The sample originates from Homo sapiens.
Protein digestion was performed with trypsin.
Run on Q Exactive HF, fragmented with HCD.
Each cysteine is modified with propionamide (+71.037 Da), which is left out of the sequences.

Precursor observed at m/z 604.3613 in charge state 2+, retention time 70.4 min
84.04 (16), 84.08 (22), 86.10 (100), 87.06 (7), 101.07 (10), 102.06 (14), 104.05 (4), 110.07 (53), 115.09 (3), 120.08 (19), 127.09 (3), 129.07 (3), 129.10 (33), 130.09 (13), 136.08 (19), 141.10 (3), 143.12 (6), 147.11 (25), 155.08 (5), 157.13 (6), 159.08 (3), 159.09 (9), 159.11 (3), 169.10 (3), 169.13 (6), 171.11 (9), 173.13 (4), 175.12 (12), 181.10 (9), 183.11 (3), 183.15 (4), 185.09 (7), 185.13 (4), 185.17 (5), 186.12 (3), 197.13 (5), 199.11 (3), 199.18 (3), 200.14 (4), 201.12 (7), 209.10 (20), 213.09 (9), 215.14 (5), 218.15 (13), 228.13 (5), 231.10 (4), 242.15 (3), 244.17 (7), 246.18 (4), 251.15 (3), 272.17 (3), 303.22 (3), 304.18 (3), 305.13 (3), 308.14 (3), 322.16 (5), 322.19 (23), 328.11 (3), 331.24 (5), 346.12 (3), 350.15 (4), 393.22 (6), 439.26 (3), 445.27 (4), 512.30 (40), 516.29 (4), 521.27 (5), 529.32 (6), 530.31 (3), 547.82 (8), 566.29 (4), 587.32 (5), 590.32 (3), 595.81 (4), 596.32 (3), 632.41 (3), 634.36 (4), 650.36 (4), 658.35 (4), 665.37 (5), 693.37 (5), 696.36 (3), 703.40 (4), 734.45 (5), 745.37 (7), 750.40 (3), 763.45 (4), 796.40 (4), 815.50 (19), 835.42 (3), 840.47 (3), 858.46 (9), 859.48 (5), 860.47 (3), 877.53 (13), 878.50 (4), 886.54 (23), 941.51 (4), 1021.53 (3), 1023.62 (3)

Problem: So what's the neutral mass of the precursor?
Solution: The value is 1206.708 Da, the product of (m/z − 1.00728) and 2.

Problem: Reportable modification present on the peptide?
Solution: No, none to report.

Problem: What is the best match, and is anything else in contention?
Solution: IAHAGSLLNLAK
ID confidence: 99%
Lower-ranked matches: n/a

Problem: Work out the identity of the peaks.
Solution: 86.10 -> imm(L/I) | 110.07 -> imm(H) | 512.30 -> y10 2+ | 129.10 -> y1-H2O | 147.11 -> y1 | 886.54 -> y9 | 84.08 -> imm(K-NH3) | 209.10 -> internal AH | 815.50 -> y8 | 218.15 -> y2 | 130.09 -> y1-NH3 | 101.07 -> internal AG-CO | 547.82 -> y11 2+ | 87.06 -> imm(N) | 201.12 -> y2-NH3 | 157.13 -> a2 | 393.22 -> b4 | 859.48 -> b9-H2O | 331.24 -> y3 | 228.13 -> internal LN | 650.36 -> b7 | 200.14 -> y2-H2O | 445.27 -> y4 | 185.13 -> b2 | 763.45 -> b8 | 304.18 -> b3-H2O | 129.07 -> internal AG

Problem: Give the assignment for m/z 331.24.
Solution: That's y3 at m/z 331.24, in other words the last 3 residues (LAK), charge 1+.

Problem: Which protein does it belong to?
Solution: Nucleolar protein 58 (NOP58, Q9Y2X3), residues 299 to 310.